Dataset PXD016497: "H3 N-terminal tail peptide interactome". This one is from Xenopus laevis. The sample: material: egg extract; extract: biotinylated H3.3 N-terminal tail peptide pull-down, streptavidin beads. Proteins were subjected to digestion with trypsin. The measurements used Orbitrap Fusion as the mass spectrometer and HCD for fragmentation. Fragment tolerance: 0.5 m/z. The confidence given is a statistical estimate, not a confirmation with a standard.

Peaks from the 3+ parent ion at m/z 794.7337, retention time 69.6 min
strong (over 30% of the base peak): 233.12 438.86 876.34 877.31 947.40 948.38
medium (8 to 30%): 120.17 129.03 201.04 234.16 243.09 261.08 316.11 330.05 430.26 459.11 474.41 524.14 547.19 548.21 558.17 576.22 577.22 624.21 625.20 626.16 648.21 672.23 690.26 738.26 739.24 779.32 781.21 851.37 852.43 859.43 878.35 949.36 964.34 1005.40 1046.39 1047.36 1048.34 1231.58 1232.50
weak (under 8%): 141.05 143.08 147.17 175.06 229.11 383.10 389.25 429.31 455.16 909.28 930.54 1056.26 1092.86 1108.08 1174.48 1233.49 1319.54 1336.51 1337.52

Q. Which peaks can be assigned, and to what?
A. y8 at 876.34 | y9 at 947.40 | y8 2+ at 438.86 | y9 13C at 948.38 | a2 at 233.12 | y10 at 1046.39 | y18-H2O 2+ at 851.37 | y6 at 648.21 | y13 at 1231.58 | b2 at 261.08 | y10 13C at 1047.36 | b5 at 576.22 | y13 13C at 1232.50 | b4-H2O at 459.11 | y7 at 779.32 | y9 2+ at 474.41 | y5 at 547.19 | b5-H2O at 558.17 | b13-H2O 2+ at 624.21 | b3-H2O at 330.05 | b2-H2O at 243.09 | y1-H2O at 129.03 | b10-H2O at 1005.40 | y3 at 389.25 | y1 at 147.17 | b19-H2O 2+ at 909.28 | y12 at 1174.48 | b14 at 1336.51 | b14-NH3 at 1319.54

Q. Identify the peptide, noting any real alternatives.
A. FLSEVSTTGTQGGAVAPMTGTIEK 0.99

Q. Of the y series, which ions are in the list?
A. y1, y3, y5, y6, y7, y8, y9, y10, y12 and y13.